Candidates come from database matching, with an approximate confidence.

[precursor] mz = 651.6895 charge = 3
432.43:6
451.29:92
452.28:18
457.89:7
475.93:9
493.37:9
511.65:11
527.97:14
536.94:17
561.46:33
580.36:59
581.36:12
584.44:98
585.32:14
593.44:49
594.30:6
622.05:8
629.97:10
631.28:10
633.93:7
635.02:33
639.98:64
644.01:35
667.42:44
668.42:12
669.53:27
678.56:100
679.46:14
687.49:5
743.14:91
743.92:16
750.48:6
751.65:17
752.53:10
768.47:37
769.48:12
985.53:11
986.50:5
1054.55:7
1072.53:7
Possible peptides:
- [+304.2071]-DMSLYASLTSEK[+304.2071] [very high]
PTMs: a TMTpro tag on the N-terminus and a TMTpro tag on K12
Calculated monoisotopic mass: 1952.0422 Da
Error: +2.3 ppm
Bond coverage: 7 of 11
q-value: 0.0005
Protein: Microtubule-associated protein 1B (MAP1B, P46821)
Residues: 1758-1769
Precursor neutral mass: 1952.047 Da
Peaks accounted for:
432.43:6 <unassigned>
451.29:92 <y1>
452.28:18 <y1+i>
457.89:7 <b5^2>
475.93:9 <y6-H2O^2>
493.37:9 <b6^2>
511.65:11 <unassigned>
527.97:14 <b7-H2O^2>
536.94:17 <b7^2>
561.46:33 <unassigned>
580.36:59 <y2>
581.36:12 <y2+i>
584.44:98 <b8-H2O^2>
585.32:14 <unassigned>
593.44:49 <b8^2>
594.30:6 <unassigned>
622.05:8 <unassigned>
629.97:10 <unassigned>
631.28:10 <unassigned>
633.93:7 <unassigned>
635.02:33 <b9-H2O^2>
639.98:64 <unassigned>
644.01:35 <b9^2>
667.42:44 <y3>
668.42:12 <y3+i>
669.53:27 <unassigned>
678.56:100 <b10-H2O^2>
679.46:14 <unassigned>
687.49:5 <b10^2>
743.14:91 <b11-H2O^2>
743.92:16 <unassigned>
750.48:6 <y4-H2O>
751.65:17 <unassigned>
752.53:10 <unassigned>
768.47:37 <y4>
769.48:12 <y4+i>
985.53:11 <b6>
986.50:5 <b6+i>
1054.55:7 <b7-H2O>
1072.53:7 <b7>

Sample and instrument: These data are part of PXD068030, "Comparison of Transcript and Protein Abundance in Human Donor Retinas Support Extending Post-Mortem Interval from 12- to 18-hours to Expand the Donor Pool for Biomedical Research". Source species: Homo sapiens. Sample conditions: material: retina (macular punch inferior to fovea); mixed in multiplex: post-mortem interval 12 h and 18 h, 7 donors; fraction: high pH fraction 30% acetonitrile. Proteolysis: trypsin. MS2 spectra: CID, acquired on Orbitrap Eclipse. Fragment m/z values are accurate only to about 0.5.